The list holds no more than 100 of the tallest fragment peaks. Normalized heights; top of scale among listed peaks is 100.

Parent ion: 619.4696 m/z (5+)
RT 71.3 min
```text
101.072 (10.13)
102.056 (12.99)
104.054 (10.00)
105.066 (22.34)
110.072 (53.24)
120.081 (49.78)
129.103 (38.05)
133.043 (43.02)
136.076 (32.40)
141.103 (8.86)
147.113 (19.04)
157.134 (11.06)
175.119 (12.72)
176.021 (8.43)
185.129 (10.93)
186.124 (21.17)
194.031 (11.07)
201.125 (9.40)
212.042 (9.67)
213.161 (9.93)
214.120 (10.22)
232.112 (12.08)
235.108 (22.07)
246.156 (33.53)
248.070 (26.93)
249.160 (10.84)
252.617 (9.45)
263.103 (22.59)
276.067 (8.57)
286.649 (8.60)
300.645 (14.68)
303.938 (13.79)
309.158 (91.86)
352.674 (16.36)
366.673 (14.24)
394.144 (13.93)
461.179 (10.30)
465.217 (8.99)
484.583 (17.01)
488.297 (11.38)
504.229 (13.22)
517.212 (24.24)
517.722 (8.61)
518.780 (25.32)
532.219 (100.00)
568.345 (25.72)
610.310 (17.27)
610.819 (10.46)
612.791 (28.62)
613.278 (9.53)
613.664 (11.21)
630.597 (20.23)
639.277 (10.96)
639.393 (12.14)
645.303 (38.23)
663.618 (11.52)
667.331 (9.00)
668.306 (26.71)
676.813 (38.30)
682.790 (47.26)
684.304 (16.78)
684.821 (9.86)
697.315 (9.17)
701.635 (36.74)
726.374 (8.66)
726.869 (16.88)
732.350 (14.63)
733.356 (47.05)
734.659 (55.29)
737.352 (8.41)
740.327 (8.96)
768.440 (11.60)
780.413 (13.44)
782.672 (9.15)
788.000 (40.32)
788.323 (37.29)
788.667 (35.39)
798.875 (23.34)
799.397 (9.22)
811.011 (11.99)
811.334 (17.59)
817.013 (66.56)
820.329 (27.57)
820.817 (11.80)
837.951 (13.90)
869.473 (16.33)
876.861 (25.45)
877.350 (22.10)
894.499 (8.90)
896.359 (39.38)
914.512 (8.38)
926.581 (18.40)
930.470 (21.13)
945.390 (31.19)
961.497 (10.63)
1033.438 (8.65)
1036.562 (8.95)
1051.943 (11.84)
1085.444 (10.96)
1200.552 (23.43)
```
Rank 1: C[+57.0215]DKGAISC[+57.0215]VNVHIC[+57.0215]DSPFHC[+57.0215]TMEEAR
Confidence: 99%
Close rivals: n/a
Formula: C125H197N39O43S5
Calculated mass: 3092.3031 Da
Intensity explained: 44%
Cleavages seen: 17 of 25
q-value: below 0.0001
From protein: Inorganic pyrophosphatase 2, mitochondrial (Ppa2, Q91VM9)
Residues: 278-303
Neutral mass: 3092.312 Da
Residues whose order the peaks leave open: C1-D2, K3-G4, C14-D15, P17-F18, C20-E24
Peak labels:
imm(E)	102.056
imm(M)	104.054
imm(H)	110.072
imm(F)	120.081
a1	133.043
AI-CO internal	157.134
y1	175.119
AI internal	185.129
KG internal	186.124
IS internal	201.125
VN internal	214.120
y2	246.156
a2	248.070
b2	276.067
b7²⁺	366.673
b4	461.179
y8²⁺	517.212
b5	532.219
y15³⁺	630.597
y10²⁺	639.277
b6	645.303
y16³⁺	663.618
y11²⁺	682.790
y17³⁺	701.635
y18³⁺	734.659
y19³⁺	788.000
y20³⁺	817.013
y13²⁺	820.329
y14²⁺	876.861
y7	896.359
y15²⁺	945.390
y17²⁺	1051.943

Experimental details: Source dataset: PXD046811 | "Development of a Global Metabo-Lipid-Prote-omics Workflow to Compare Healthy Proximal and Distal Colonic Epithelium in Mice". The sample under study is from Mus musculus. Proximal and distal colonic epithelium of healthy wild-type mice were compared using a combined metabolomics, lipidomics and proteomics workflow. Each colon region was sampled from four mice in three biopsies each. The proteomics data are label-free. Sample conditions: genotype: wild type; health: healthy. The digesting enzyme was trypsin. Which instrument and fragmentation? Q Exactive HF-X and HCD.